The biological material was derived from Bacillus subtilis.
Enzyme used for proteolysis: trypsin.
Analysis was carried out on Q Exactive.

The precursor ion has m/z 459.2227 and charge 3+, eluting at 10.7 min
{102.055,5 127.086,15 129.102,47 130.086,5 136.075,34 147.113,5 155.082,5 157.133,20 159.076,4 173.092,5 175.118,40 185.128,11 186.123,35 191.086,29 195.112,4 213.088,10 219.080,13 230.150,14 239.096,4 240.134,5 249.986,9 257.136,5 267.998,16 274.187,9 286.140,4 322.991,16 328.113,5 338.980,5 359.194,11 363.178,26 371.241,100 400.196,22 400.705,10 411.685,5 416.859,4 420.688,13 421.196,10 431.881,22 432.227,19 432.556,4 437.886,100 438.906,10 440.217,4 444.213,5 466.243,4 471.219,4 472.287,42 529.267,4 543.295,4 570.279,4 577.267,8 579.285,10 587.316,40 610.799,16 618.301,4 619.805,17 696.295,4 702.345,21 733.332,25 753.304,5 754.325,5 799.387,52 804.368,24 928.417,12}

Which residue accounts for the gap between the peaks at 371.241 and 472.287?
Gap of 101.046 observed, consistent with residue mass 101.048 for threonine (T).

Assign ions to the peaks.
175.118 (y1); 274.187 (y2); 371.241 (y3); 186.123 (y3^2); 472.287 (y4); 587.316 (y5); 702.345 (y6); 799.387 (y7); 400.196 (y7^2); 579.285 (y10^2); 219.080 (b2); 577.267 (b5); 570.279 (y5-NH3); 155.082 (b2-CH4SO); 191.086 (a2); 437.886 (prec-CH4SO^3); 173.092 (int. AT); 213.088 (int. PD); 230.150 (int. TK); 328.113 (int. PDD); 359.194 (int. TKE); 102.055 (immonium E)

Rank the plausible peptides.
{"M(ox)ATKEPDDTPVR": "99%"}

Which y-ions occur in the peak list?
y1, y2, y3, y4, y5, y6, y7 and y10.

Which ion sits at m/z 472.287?
The peak at m/z 472.287 is the ion y4, which here means the last 4 residues (TPVR), charge 1+.

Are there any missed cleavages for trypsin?
The missed-cleavage count is 1, with no cut after K4.